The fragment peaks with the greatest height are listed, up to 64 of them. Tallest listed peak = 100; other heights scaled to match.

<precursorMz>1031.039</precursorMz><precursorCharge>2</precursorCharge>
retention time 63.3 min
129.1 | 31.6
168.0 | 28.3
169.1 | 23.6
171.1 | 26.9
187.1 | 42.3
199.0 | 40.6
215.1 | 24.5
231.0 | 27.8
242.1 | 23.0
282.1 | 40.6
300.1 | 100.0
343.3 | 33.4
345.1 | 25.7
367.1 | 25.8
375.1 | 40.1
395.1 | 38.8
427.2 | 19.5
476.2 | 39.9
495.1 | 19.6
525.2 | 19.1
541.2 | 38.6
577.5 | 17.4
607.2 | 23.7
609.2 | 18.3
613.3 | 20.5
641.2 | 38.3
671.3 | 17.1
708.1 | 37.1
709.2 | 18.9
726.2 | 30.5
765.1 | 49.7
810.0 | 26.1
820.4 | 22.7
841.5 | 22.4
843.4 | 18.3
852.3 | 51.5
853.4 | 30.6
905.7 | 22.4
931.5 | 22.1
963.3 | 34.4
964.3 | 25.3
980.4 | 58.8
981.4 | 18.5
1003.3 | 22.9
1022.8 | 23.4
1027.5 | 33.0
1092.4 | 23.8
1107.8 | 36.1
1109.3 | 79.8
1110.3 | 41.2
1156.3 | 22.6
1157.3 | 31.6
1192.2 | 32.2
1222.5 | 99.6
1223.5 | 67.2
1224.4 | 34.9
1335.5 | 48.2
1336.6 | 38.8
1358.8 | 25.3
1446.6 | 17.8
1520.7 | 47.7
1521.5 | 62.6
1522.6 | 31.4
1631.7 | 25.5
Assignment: VVTLQGQIIEQSGTMTGGGGK
Confidence: high, 99%
PTMs: none
Calculated monoisotopic mass: 2060.0572 Da
Explained intensity: 55%
Cleavages seen: 13 of 20
Peak annotations: {"129.1": "y1-H2O", "171.1": "a2", "199.0": "b2", "282.1": "b3-H2O", "300.1": "b3", "375.1": "y5", "395.1": "b4-H2O", "476.2": "y6", "541.2": "b5", "607.2": "y7", "708.1": "y8", "709.2": "y8 isotope", "726.2": "b7", "765.1": "y9", "852.3": "y10", "853.4": "y10 isotope", "980.4": "y11", "981.4": "y11 isotope", "1092.4": "y12-NH3", "1109.3": "y12", "1110.3": "y12 isotope", "1222.5": "y13", "1223.5": "y13 isotope", "1335.5": "y14", "1336.6": "y14 isotope", "1446.6": "y15-NH3", "1520.7": "y16", "1631.7": "y17-NH3"}

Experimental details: The sample originates from Xenopus laevis. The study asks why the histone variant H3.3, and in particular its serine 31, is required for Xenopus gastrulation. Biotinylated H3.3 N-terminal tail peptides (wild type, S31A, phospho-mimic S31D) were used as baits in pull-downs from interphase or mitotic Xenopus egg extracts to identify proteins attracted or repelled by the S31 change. Recorded for this sample: material: egg extract; extract: biotinylated H3.3 N-terminal tail peptide pull-down, streptavidin beads. The protease here was trypsin. Fragmentation: HCD; instrument: Orbitrap Fusion. Fragment tolerance: 0.5 m/z.